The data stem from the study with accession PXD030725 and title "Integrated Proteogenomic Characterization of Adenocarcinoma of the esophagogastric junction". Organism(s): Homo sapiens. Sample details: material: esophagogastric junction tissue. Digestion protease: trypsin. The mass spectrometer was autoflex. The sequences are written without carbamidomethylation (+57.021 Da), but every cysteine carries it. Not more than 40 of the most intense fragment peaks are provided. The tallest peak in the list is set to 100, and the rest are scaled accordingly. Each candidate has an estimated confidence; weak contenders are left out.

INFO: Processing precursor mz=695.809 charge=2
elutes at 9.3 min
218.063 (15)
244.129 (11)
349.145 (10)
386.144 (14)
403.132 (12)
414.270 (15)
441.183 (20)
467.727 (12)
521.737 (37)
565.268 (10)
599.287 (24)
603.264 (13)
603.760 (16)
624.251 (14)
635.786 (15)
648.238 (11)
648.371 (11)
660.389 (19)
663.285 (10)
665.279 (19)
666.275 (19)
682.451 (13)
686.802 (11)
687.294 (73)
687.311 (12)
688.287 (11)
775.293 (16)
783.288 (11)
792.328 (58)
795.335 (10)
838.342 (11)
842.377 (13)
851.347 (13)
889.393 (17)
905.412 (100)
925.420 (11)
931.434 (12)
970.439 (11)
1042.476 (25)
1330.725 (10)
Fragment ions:
| m/z | ion |
|---|---|
| 663.285 | y6 |
| 792.328 | y7 |
| 905.412 | y8 |
| 1042.476 | y9 |
| 521.737 | y9++ |
| 603.264 | y10++ |
| 349.145 | b3 |
| 599.287 | b5 |
| 842.377 | b7 |
| 970.439 | b9 |
| 244.129 | y2-NH3 |
| 775.293 | y7-NH3 |
| 686.802 | p-H2O++ |
| 687.294 | p-NH3++ |
| 603.760 | y10++ 13C |
Proposed sequence: ANYHLENAGCNK
P(correct): 99%
Modifications: only the fixed ones
Calculated mass: 1389.6095 Da
Protein's organism: Homo sapiens
Residues whose order the peaks leave open: A1-N2, A8-G9, C10-K12